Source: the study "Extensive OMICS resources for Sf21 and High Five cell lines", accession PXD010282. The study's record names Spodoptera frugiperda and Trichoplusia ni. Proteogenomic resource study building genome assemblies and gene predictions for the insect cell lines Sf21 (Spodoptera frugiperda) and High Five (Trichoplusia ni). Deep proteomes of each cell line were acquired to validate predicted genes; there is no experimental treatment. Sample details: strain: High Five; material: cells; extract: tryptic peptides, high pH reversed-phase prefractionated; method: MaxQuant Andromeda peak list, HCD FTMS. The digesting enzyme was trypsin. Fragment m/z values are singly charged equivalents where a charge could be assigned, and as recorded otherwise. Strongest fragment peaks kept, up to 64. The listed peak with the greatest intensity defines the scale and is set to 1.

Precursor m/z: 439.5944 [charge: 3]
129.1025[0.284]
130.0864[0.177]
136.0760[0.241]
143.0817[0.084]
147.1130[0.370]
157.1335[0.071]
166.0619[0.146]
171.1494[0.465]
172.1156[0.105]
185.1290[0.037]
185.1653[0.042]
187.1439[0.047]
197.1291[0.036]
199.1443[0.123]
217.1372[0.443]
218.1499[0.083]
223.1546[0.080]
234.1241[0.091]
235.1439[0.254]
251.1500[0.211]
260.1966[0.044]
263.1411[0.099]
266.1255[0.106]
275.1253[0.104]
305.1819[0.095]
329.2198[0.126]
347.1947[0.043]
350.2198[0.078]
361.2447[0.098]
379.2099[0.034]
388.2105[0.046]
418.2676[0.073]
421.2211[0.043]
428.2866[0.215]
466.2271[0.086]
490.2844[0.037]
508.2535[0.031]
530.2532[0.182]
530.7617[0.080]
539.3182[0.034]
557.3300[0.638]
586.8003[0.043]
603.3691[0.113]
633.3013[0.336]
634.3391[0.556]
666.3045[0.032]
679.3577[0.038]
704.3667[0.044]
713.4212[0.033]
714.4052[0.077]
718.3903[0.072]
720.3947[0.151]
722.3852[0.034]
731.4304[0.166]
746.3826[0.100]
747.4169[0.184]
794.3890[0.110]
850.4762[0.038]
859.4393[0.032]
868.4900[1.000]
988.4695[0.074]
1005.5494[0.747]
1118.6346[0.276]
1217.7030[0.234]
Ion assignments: [(129.1025, "y1-18"), (130.0864, "y1-17"), (147.1130, "y1"), (171.1494, "a2"), (199.1443, "b2"), (260.1966, "y2"), (350.2198, "int(VIH)"), (361.2447, "y3"), (379.2099, "int(HQL)"), (388.2105, "int(IHH)"), (490.2844, "y4"), (508.2535, "int(HQLE)"), (603.3691, "y5"), (713.4212, "y6-18"), (714.4052, "b6"), (731.4304, "y6"), (850.4762, "y7-18"), (868.4900, "y7"), (1005.5494, "y8"), (1118.6346, "y9"), (1217.7030, "y10")]
Proposed sequence: VVIHHQLETLK
Estimated probability: 99%
Error: +0.1 ppm; Matched intensity: 44%; Organism: Trichoplusia ni; Measured neutral mass: 1315.761 Da